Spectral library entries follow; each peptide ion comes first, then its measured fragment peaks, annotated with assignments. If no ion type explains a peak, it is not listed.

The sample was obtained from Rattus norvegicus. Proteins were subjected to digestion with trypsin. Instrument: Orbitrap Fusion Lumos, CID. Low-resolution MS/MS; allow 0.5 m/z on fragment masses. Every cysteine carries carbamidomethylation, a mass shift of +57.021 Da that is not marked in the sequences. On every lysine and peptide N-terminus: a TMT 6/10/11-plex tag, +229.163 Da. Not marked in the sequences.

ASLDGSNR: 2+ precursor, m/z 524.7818
[
x:175.16, height:0.05, annotation:y1;
x:273.20, height:0.02, annotation:a1;
x:301.21, height:0.04, annotation:b1;
x:376.23, height:0.02, annotation:y3;
x:388.28, height:0.04, annotation:b2;
x:433.20, height:0.90, annotation:y4;
x:434.25, height:0.02, annotation:y4 13C;
x:473.23, height:0.03, annotation:a3;
x:515.94, height:0.44, annotation:precursor-H2O++;
x:548.29, height:0.04, annotation:y5;
x:616.32, height:1.00, annotation:b4;
x:617.38, height:0.03, annotation:b4 13C;
x:673.33, height:0.05, annotation:b5;
x:742.42, height:0.02, annotation:b6-H2O;
x:748.31, height:0.06, annotation:y7;
x:760.38, height:0.06, annotation:b6;
x:874.40, height:0.10, annotation:b7
]
Certainty: confident, 99%

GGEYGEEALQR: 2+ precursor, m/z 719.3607
[
x:344.24, height:0.08, annotation:b2;
x:416.20, height:0.06, annotation:y3;
x:445.27, height:0.16, annotation:a3;
x:473.23, height:0.50, annotation:b3;
x:487.30, height:0.64, annotation:y4;
x:616.31, height:0.43, annotation:y5;
x:618.32, height:0.06, annotation:b4-H2O;
x:619.34, height:0.13, annotation:b4-NH3;
x:620.35, height:0.05, annotation:b4-NH3 13C;
x:636.34, height:0.16, annotation:b4;
x:675.26, height:0.13, annotation:b5-H2O;
x:693.30, height:0.19, annotation:b5;
x:710.40, height:0.55, annotation:precursor-H2O++;
x:745.40, height:0.09, annotation:y6;
x:794.38, height:0.11, annotation:a6;
x:802.45, height:0.16, annotation:y7;
x:822.41, height:0.59, annotation:b6;
x:923.43, height:0.08, annotation:a7;
x:948.35, height:0.08, annotation:y8-NH3;
x:951.41, height:1.00, annotation:b7;
x:965.45, height:0.56, annotation:y8;
x:1022.46, height:0.63, annotation:b8;
x:1135.57, height:0.50, annotation:b9;
x:1151.60, height:0.13, annotation:y10;
x:1263.62, height:0.41, annotation:b10
]
Certainty: confident, 99%

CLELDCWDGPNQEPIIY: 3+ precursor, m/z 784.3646
[
x:295.18, height:0.13, annotation:y2;
x:505.29, height:0.15, annotation:y4;
x:603.83, height:0.17, annotation:b7++;
x:632.32, height:0.10, annotation:b3;
x:634.35, height:0.08, annotation:y5;
x:661.52, height:0.16, annotation:b8++;
x:690.10, height:0.24, annotation:b9++;
x:745.35, height:0.18, annotation:b4 or y6-NH3;
x:762.32, height:0.06, annotation:y6;
x:859.52, height:0.30, annotation:b12++;
x:914.77, height:0.08, annotation:b13-H2O++;
x:924.11, height:1.00, annotation:b13++;
x:972.65, height:0.10, annotation:b14++;
x:973.45, height:0.10, annotation:y8;
x:974.56, height:0.06, annotation:y8 13C;
x:1019.86, height:0.14, annotation:b15-H2O++;
x:1020.65, height:0.44, annotation:b6;
x:1021.48, height:0.10, annotation:b6 13C;
x:1029.25, height:0.99, annotation:b15++;
x:1085.52, height:0.32, annotation:b16++;
x:1145.58, height:0.07, annotation:y10;
x:1206.62, height:0.12, annotation:b7;
x:1321.65, height:0.13, annotation:b8;
x:1846.87, height:0.06, annotation:b13;
x:1847.84, height:0.07, annotation:b13 13C
]
Certainty: confident, 99%